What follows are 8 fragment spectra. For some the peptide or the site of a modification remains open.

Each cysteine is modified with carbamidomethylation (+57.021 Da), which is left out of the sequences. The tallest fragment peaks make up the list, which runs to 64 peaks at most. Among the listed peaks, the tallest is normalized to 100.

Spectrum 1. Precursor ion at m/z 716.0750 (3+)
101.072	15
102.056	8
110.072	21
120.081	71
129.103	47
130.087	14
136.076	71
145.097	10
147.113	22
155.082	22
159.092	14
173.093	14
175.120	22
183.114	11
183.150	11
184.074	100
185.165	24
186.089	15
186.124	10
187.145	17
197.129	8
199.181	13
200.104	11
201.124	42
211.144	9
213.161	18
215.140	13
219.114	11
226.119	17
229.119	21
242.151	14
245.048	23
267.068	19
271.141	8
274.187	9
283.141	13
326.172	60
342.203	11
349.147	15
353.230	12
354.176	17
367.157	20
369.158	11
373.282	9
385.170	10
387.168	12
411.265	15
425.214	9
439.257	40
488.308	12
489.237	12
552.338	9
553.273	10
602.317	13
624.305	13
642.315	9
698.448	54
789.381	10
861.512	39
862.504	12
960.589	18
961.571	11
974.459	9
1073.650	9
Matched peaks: 120.081 = F immonium, 129.103 = y1-H2O, 130.087 = y1-NH3, 136.076 = Y immonium, 145.097 = a2, 147.113 = y1, 155.082 = b2-H2O, 173.093 = b2, 187.145 = y3++, 200.104 = int(AGA), 226.119 = b3-H2O, 271.141 = int(AGAA), 283.141 = b4-H2O, 326.172 = int(PLD), 342.203 = int(LDL), 354.176 = b5-H2O, 373.282 = y3, 425.214 = b6-H2O, 439.257 = int(PLDL), 488.308 = y4, 489.237 = int(YPLD), 552.338 = int(PLDLI), 553.273 = b8-H2O, 624.305 = b9-H2O, 642.315 = b9, 698.448 = y6, 789.381 = b10, 861.512 = y7, 960.589 = y8, 974.459 = b12, 1073.650 = y9
Top candidate: ATAGAAGAAFANVLVYPLDLIK (confidence 90%)

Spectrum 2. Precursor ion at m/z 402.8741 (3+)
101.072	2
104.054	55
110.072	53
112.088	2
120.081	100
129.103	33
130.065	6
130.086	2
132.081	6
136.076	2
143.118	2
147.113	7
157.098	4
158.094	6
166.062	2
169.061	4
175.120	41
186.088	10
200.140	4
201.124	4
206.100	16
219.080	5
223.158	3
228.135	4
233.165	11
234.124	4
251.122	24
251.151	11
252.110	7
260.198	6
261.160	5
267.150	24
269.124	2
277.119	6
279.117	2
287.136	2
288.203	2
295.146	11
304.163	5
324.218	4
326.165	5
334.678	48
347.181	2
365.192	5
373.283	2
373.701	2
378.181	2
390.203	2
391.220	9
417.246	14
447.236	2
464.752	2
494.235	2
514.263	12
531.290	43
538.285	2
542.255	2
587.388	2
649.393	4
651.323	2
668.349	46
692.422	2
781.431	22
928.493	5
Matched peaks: 104.054 = M immonium, 110.072 = H immonium, 112.088 = R-NH3 immonium, 120.081 = F immonium, 158.094 = y1-NH3, 175.120 = y1, 200.140 = int(NL-CO), 223.158 = int(LH-CO), 228.135 = int(NL), 233.165 = int(FL-CO), 251.122 = a2, 251.151 = int(LH), 252.110 = int(HN), 261.160 = int(FL), 267.150 = int(FF-CO), 279.117 = b2, 287.136 = y2-NH3, 295.146 = int(FF), 304.163 = y2, 326.165 = y5-NH3++, 334.678 = y5++, 365.192 = int(LHN), 391.220 = y6++, 417.246 = y3, 464.752 = y7++, 494.235 = int(HNLE), 514.263 = y4-NH3, 531.290 = y4, 538.285 = y8++, 651.323 = y5-NH3, 668.349 = y5, 781.431 = y6, 928.493 = y7
Top candidate: MFFLHNLER (confidence 99%)

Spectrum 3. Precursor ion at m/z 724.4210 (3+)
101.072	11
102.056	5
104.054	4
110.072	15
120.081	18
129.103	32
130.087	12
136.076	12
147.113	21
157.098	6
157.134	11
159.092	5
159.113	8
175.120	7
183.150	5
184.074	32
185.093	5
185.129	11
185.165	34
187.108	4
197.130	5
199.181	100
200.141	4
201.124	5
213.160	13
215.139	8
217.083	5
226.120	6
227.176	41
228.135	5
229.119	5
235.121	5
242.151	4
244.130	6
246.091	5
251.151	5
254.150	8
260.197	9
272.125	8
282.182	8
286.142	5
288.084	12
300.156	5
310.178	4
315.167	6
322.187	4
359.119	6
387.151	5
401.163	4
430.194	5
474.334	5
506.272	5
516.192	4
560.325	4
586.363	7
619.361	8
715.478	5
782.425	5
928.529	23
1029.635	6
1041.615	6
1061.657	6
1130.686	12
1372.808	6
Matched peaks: 102.056 = E immonium, 110.072 = H immonium, 129.103 = y1-H2O, 130.087 = y1-NH3, 136.076 = Y immonium, 147.113 = y1, 185.165 = a2, 213.160 = b2, 282.182 = b3-H2O, 310.178 = y2, 322.187 = int(IAH), 506.272 = int(PSIAH), 560.325 = y4, 619.361 = int(PSIAHL), 928.529 = y8, 1041.615 = y9
Top candidate: LVSVTTTSEVLLPSIAHLYK (confidence 90%)

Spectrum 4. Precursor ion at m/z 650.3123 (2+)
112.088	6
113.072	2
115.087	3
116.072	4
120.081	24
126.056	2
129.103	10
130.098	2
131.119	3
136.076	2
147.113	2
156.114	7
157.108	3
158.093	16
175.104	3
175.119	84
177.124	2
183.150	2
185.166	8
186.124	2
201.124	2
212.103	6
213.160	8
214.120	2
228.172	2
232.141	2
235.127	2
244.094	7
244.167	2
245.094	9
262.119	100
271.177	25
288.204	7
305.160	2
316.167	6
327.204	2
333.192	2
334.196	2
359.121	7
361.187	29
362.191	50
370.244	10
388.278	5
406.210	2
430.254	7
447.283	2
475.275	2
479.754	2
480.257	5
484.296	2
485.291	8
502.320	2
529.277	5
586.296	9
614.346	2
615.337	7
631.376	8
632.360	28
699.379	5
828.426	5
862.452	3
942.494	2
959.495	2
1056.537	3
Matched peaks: 112.088 = R-NH3 immonium, 157.108 = y1-H2O, 158.093 = y1-NH3, 175.119 = y1, 232.141 = y2, 244.094 = b2, 359.121 = b3, 361.187 = y3, 529.277 = y5, 586.296 = y6, 699.379 = y7, 828.426 = y8, 1056.537 = y10
Top candidate: NEDIELGPAEGR (confidence 99%)

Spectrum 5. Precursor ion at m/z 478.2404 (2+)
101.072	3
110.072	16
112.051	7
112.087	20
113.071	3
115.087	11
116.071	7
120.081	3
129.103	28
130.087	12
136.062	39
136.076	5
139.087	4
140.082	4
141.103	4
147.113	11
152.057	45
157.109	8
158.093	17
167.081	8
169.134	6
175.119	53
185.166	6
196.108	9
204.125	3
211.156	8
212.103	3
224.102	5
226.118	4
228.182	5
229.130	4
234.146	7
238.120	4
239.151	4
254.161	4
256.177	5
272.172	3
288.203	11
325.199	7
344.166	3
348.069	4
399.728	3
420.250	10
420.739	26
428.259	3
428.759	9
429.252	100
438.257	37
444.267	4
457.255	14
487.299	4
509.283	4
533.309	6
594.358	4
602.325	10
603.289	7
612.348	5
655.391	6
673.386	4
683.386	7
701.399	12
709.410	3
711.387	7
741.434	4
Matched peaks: 112.087 = R-NH3 immonium, 157.109 = y1-H2O, 158.093 = y1-NH3, 175.119 = y1, 228.182 = a2, 229.130 = y2-NH3, 239.151 = b2-NH3, 256.177 = b2, 325.199 = b3-H3PO4, 429.252 = precursor-H3PO4++, 533.309 = y5, 602.325 = y6-H3PO4, 612.348 = b6-H3PO4, 683.386 = b7-H3PO4, 701.399 = y7-H3PO4
Top candidate: RVS(ph)ISSAR (confidence 95%)

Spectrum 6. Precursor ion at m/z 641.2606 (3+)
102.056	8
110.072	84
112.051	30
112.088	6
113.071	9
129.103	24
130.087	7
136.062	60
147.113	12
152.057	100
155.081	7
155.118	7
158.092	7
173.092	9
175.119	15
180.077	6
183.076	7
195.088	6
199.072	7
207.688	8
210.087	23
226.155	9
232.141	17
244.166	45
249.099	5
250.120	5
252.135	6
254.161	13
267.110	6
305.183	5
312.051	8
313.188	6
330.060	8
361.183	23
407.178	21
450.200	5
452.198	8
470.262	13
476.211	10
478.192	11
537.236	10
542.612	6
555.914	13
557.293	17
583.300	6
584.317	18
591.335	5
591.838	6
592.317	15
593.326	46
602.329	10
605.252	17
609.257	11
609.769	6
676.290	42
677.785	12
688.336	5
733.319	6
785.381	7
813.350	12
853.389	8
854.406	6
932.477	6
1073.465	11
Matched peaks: 102.056 = E immonium, 110.072 = H immonium, 112.088 = R-NH3 immonium, 158.092 = y1-NH3, 175.119 = y1, 232.141 = y2, 361.183 = y3, 407.178 = y7++, 476.211 = y4, 537.236 = y9++, 605.252 = y5, 609.257 = y11++, 676.290 = y6, 813.350 = y7, 1073.465 = y9
Top candidate: AS(ph)SIEHGSPYHAEDEGR (confidence 55%); alternatively ASS(ph)IEHGSPYHAEDEGR (confidence 35%); alternatively ASSIEHGS(ph)PYHAEDEGR (confidence 10%)
Same sequence; the site is what is uncertain.

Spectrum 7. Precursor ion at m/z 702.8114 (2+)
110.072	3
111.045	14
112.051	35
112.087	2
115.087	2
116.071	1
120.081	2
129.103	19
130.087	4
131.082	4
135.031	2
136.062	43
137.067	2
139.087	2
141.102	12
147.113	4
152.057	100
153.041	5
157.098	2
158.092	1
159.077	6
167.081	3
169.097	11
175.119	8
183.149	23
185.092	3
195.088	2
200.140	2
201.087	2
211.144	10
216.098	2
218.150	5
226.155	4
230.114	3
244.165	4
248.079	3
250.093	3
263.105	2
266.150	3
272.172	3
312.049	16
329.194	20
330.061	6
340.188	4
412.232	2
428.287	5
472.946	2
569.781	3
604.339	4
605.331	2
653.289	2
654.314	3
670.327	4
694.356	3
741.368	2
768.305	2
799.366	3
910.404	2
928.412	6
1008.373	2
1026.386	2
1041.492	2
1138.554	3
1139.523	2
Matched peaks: 112.087 = R-NH3 immonium, 141.102 = a2, 158.092 = y1-NH3, 169.097 = b2, 175.119 = y1, 266.150 = b3, 329.194 = y3, 412.232 = y4-H3PO4, 569.781 = y11-H3PO4++, 670.327 = y7-H3PO4, 768.305 = y7, 799.366 = y8-H3PO4, 928.412 = y9-H3PO4, 1008.373 = y9-H2O, 1026.386 = y9, 1041.492 = y10-H3PO4, 1138.554 = y11-H3PO4
Top candidate: PAPIEEGSNT(ph)PGR (confidence 90%); alternatively PAPIEEGS(ph)NTPGR (confidence 10%)
Same sequence; the site is what is uncertain.

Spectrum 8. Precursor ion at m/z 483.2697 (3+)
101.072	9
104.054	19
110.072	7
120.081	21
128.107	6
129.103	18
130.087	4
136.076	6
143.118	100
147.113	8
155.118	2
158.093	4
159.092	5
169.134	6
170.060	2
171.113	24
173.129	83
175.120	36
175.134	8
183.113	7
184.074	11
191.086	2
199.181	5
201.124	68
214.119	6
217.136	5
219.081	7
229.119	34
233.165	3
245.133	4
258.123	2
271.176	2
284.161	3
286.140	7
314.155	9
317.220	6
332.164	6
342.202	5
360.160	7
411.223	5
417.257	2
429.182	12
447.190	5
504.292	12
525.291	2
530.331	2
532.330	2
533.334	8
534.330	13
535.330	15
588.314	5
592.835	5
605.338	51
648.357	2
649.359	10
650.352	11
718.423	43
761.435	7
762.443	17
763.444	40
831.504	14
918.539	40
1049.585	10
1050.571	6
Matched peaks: 104.054 = M immonium, 143.118 = a2, 158.093 = y1-NH3, 171.113 = b2, 173.129 = int(SL-CO), 175.120 = y1, 183.113 = int(SL-H2O), 191.086 = int(MS-CO), 201.124 = int(SL), 217.136 = int(LM-CO), 219.081 = int(MS), 229.119 = int(DL), 245.133 = int(LM), 286.140 = b3, 314.155 = int(LMS-H2O), 332.164 = int(LMS), 360.160 = int(DLM), 417.257 = y3, 447.190 = int(DLMS), 504.292 = y4, 525.291 = y9++, 588.314 = y5-NH3, 605.338 = y5, 718.423 = y6, 831.504 = y7, 918.539 = y8, 1049.585 = y9
Top candidate: AVDLMSLITSNKR (confidence 99%)

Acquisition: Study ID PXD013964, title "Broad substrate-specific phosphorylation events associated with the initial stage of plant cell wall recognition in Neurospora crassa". The sample under study is from Neurospora crassa. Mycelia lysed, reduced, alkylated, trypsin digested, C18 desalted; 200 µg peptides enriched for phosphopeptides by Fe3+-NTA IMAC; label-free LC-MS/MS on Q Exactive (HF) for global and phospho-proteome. Proteins were digested with trypsin.